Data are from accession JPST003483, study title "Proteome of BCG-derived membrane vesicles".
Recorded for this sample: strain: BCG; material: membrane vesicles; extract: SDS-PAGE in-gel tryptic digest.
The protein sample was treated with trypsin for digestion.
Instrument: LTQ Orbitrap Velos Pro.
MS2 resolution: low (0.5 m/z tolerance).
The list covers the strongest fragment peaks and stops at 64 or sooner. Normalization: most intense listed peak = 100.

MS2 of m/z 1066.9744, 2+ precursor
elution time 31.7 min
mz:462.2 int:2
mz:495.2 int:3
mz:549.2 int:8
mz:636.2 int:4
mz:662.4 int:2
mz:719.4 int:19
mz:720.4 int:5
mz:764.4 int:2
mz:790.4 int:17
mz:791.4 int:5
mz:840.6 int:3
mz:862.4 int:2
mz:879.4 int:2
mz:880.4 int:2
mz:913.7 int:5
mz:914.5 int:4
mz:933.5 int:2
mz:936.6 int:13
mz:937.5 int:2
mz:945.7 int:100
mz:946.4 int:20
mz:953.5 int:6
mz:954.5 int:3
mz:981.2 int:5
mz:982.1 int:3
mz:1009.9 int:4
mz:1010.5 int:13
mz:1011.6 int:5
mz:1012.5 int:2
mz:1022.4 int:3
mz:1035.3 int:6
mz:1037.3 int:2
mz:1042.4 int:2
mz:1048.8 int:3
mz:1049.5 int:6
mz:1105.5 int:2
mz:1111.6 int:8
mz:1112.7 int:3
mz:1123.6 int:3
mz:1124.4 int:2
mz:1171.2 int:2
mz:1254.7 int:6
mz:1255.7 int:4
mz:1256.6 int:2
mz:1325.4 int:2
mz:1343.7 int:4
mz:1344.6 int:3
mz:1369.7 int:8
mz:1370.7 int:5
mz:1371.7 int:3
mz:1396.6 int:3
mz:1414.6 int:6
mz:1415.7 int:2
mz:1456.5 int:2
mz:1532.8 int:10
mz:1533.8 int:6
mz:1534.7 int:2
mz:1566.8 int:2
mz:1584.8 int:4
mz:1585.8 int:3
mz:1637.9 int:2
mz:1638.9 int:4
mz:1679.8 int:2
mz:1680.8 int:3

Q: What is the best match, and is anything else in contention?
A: DGAPLM(ox)YDE(me)TGYAGLSDTAR
Confidence: 0.90
Competing matches: n/a

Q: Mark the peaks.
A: {"y4": 462.2, "y5": 549.2, "y6": 662.4, "y7": 719.4, "y7 isotope": 720.4, "b7": 764.4, "y8": 790.4, "y8 isotope": 791.4, "b8": 879.4, "y17-H2O++ or y9-NH3": 936.6, "y17++": 945.7, "y9": 953.5, "y9 isotope": 954.5, "y10": 1010.5, "y10 isotope": 1011.6, "b9": 1022.4, "b10-H2O": 1105.5, "y11": 1111.6, "y11 isotope": 1112.7, "b10": 1123.6, "b10 isotope": 1124.4, "y12": 1254.7, "y12 isotope": 1255.7, "b12": 1343.7, "b12 isotope": 1344.6, "y13": 1369.7, "y13 isotope": 1370.7, "b13-H2O": 1396.6, "b13": 1414.6, "b13 isotope": 1415.7, "y14": 1532.8, "y14 isotope": 1533.8, "b15-H2O": 1566.8, "b15": 1584.8, "b15 isotope": 1585.8, "y15": 1679.8, "y15 isotope": 1680.8}

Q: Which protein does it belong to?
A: Glutamine synthetase (glnA1, P9WN39), residues 284 to 303.

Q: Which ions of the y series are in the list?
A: y4, y5, y6, y7, y8, y9, y10, y11, y12, y13, y14, y15 and y17.

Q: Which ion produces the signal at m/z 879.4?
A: Peak at m/z 879.4, assigned b8: the first 8 residues (DGAPLMYD), charge 1+.